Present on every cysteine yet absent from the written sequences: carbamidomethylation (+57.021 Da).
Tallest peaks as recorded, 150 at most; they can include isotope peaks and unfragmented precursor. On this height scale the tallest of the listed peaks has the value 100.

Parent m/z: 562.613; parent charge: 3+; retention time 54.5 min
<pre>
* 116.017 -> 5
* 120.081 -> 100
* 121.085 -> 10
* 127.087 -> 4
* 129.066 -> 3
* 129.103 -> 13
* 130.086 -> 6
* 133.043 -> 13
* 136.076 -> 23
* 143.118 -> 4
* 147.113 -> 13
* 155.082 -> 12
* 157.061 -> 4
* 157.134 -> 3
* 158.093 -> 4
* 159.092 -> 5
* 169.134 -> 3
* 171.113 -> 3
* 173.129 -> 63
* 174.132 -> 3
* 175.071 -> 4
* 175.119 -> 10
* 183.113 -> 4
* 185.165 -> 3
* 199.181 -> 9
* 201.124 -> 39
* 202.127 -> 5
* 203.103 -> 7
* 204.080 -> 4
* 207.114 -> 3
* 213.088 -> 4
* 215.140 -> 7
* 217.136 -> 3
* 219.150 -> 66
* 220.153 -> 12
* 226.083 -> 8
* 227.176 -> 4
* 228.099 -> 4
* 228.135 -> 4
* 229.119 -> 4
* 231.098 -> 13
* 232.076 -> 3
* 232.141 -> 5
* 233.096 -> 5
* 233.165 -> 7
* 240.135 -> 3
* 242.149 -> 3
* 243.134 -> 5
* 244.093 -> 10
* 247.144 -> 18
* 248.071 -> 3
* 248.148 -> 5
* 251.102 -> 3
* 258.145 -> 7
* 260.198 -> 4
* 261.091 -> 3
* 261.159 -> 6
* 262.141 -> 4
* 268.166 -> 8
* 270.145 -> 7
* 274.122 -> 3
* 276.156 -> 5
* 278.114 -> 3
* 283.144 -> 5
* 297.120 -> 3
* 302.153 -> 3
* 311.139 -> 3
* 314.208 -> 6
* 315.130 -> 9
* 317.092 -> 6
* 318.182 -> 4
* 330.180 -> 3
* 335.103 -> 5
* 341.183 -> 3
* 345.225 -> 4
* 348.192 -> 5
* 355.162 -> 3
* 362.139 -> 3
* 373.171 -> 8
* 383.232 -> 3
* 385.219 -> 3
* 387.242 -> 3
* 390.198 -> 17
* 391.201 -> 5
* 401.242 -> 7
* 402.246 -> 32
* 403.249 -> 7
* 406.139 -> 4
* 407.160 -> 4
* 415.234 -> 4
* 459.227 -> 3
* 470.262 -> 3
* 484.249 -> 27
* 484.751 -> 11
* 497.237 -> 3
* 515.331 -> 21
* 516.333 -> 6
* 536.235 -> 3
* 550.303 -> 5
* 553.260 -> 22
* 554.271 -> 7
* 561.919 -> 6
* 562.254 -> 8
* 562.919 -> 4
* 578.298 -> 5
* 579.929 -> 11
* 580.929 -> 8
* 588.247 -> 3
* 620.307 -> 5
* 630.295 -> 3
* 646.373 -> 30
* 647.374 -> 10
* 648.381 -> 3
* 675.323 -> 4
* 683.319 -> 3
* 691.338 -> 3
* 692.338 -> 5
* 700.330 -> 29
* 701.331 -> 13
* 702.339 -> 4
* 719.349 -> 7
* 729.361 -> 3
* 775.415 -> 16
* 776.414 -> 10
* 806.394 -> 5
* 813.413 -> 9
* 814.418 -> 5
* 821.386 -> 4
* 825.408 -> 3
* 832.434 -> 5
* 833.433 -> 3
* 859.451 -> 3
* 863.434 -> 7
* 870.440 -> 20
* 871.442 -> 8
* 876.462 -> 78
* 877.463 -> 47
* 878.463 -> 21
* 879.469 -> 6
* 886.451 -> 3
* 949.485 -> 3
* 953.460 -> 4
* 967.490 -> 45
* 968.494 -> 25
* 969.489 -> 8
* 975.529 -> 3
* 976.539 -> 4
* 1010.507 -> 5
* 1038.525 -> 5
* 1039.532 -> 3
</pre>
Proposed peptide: SLISSCAPGLFYNEK - firm, 99%
Formula: C75H116N18O24S; Explained intensity: 51%; Backbone bonds with an ion: 12 of 14
Fragment ions:
120.081 → imm F
173.129 → a2
967.490 → y8
201.124 → b2
700.330 → y5
484.249 → y8^2+
968.494 → y8 iso1
136.076 → imm Y
553.260 → y4
870.440 → y7
390.198 → y3
701.331 → y5 iso1
133.043 → imm C(cam)
129.103 → y1-18
147.113 → y1
155.082 → internal PG
484.751 → y8^2+ iso1
244.093 → internal NE
121.085 → imm F iso1
199.181 → internal LI-28
813.413 → y6
268.166 → internal PGL
871.442 → y7 iso1
226.083 → internal NE-18
373.171 → y3-17
258.145 → y2-18
233.165 → internal LF-28
719.349 → b7
401.242 → b4
317.092 → internal SSC-18
130.086 → y1-17
314.208 → b3
261.159 → internal LF
335.103 → internal SSC
578.298 → internal PGLFY
276.156 → y2
283.144 → internal FY-28
391.201 → y3 iso1
814.418 → y6 iso1
1038.525 → y9
202.127 → b2 iso1
692.338 → internal PGLFYN
415.234 → internal PGLF
204.080 → internal CA-28
702.339 → y5 iso2
406.139 → internal SSCA
127.087 → internal PG-28
143.118 → internal GL-28
157.061 → internal SS-18
227.176 → internal LI
318.182 → internal GLF
183.113 → b2-18
175.071 → internal SS
171.113 → internal GL
470.262 → b5-18
383.232 → b4-18
536.235 → y4-17
232.076 → internal CA
278.114 → internal YN
311.139 → internal FY
1039.532 → y9 iso1
248.071 → internal SC
174.132 → a2 iso1
630.295 → b6-18
949.485 → y8-18

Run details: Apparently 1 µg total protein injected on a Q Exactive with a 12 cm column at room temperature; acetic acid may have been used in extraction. The protein sample was treated with trypsin for digestion. Fragmentation: HCD.